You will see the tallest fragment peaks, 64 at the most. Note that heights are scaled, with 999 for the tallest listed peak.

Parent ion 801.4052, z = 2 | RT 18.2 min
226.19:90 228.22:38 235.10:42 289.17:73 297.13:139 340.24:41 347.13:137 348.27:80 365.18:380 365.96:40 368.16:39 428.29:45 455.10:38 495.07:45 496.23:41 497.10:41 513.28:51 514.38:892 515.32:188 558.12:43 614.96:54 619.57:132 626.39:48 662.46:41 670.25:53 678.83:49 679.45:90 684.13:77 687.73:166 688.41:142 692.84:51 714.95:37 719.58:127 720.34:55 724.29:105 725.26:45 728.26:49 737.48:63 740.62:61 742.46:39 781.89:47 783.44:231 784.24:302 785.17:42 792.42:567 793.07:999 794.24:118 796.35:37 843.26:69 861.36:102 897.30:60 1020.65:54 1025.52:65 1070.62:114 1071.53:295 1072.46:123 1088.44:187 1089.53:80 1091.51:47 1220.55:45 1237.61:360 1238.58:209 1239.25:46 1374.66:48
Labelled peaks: b(2) at 228.22, y(3) at 289.17, b(3)-18 at 347.13, b(3) at 365.18, y(10)(2+) at 513.28, y(5) at 514.38, y(5) isotope at 515.32, y(12)(2+) at 619.57, y(13)(2+) at 687.73, b(6)-17 at 688.41, y(14)(2+) at 737.48, y(8) at 783.44, prec-18(2+) at 792.42, y(10) at 1025.52, b(10)-18 at 1070.62, b(10)-17 at 1071.53, b(10)-17 isotope at 1072.46, b(10) at 1088.44, b(10) isotope at 1089.53, y(12)-17 at 1220.55, y(12) at 1237.61, y(12) isotope at 1238.58, y(13) at 1374.66
Top hit: QVHPDKNPGDPQAAK (prob. 99%)
Modified residues: none
Elemental formula: C68H108N22O23
Bonds covered: 7 of 14
Organism: Arabidopsis thaliana

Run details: The sample was prepared from Arabidopsis thaliana. Experimental condition: genotype: DCS5 overexpression (YFP tag); treatment: immunoprecipitation bait DCS5 (YFP tag). Enzyme: trypsin. Fragmentation was carried out by HCD, with Orbitrap Fusion as the instrument. Fragment tolerance: 0.5 m/z.